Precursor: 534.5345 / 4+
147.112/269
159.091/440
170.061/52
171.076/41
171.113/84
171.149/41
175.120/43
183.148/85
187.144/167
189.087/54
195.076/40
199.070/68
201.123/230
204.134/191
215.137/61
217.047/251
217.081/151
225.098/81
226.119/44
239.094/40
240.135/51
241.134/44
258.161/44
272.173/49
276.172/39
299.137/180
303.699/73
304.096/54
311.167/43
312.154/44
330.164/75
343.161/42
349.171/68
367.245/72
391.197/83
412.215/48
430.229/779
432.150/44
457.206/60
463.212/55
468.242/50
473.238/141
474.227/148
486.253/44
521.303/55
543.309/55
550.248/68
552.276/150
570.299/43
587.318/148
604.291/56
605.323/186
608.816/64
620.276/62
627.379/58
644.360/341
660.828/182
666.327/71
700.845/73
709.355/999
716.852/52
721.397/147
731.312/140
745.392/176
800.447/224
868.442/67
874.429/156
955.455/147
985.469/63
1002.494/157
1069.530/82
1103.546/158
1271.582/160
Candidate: FKDITLPIRPQEFSNSDK - 99%
Modifications: none; Mass error: +1.4 ppm; Explained intensity: 30%; Backbone bonds with an ion: 10 of 17; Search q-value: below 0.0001; Protein: Phosphoribosylformylglycinamidine synthase (IGS65_007835, A0AAX1K1G7); Protein positions: 147-164; Species: Streptococcus mutans
Fragment matches: 147.11 -> y1, 349.17 -> y3, 463.21 -> y4, 550.25 -> y5, 604.29 -> y10^2, 660.83 -> y11^2, 709.36 -> y12^2, 473.24 -> y12^3, 276.17 -> b2, 391.20 -> b3, 605.32 -> b5, 700.85 -> y12-NH3^2, 258.16 -> b2-H2O, 587.32 -> b5-H2O, 312.15 -> internal DIT-H2O, 330.16 -> internal DIT, 367.25 -> internal PIR, 721.40 -> internal PIRPQE

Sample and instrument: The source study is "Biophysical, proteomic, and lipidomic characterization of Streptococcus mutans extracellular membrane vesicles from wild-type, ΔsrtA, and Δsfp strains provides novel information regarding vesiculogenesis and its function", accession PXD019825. The sample was obtained from Streptococcus mutans serotype C. Sample details: material: cytoplasmic membrane; medium: Terleckyj defined medium; genotype: srtA deletion. The proteins were cleaved with trypsin. Which instrument? Q Exactive HF.